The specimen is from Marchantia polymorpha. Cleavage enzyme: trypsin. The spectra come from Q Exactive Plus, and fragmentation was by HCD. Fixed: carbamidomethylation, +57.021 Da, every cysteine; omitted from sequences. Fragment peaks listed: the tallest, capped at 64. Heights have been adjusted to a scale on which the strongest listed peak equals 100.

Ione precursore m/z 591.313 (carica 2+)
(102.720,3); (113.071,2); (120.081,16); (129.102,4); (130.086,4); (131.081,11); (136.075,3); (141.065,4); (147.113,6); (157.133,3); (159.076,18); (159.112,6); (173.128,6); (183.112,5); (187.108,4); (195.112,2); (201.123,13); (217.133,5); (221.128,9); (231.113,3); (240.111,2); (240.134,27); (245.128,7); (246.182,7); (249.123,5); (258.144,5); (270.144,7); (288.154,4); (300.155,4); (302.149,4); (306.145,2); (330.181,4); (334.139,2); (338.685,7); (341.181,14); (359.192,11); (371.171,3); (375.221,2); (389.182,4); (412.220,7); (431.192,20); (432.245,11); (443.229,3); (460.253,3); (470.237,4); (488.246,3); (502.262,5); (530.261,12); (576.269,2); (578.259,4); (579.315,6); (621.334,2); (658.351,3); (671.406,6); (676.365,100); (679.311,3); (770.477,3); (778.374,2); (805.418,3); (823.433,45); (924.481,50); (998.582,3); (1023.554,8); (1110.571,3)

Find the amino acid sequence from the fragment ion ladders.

Precursor neutral mass is 1180.611 Da (m/z 591.313, charge state 2+).

y-ion series, C-terminus onward, starting at 19.018 (water plus a proton):
y1 147.113: +128.095 = K
y2 246.182: +99.069 = V
y3 375.221: +129.039 = E
y4 432.245: +57.024 = G
y5 579.315: +147.070 = F
y6 676.365: +97.050 = P
y7 823.433: +147.068 = F
y8 924.481: +101.048 = T
y9 1023.554: +99.073 = V
y10 1110.571: +87.017 = S
Delta mass, final y ion to intact peptide (MH+): 71.05 = A

b series (read from the N-terminus; start 1.007, a proton):
b2 159.076: +158.069 = a mass that would fit A + S, or G + T
b3 258.144: +99.068 = V
b4 359.192: +101.048 = T

The peptide in the match is ASVTFPFGEVK, at 1180.613 Da by calculation.

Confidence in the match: confident, 99%
Fragment annotation: immonium F (120.081), y1-H2O (129.102), y1-NH3 (130.086), a2 (131.081), b2-H2O (141.065), y1 (147.113), b2 (159.076), int SV-CO (159.112), int VT-CO (173.128), int VT-H2O (183.112), int SV (187.108), int VT (201.123), int FP-CO (217.133), int TF-CO (221.128), int TF-H2O (231.113), b3-H2O (240.134), int FP (245.128), y2 (246.182), int TF (249.123), b3 (258.144), int SVT-H2O (270.144), int SVT (288.154), int PFG (302.149), int FGE (334.139), y6 2+ (338.685), b4-H2O (341.181), b4 (359.192), y3 (375.221), y7 2+ (412.220), int PFGE (431.192), y4 (432.245), b5-H2O (488.246), int PFGEV (530.261), y5 (579.315), y6-H2O (658.351), y6 (676.365), y7-H2O (805.418), y7 (823.433), y8 (924.481), y9 (1023.554), y10 (1110.571)
Apparently also in the isolation window: LADLVGVTLGPK [z=2] - b3 (300.155), y7 (671.406), y8 (770.477), y10 (998.582)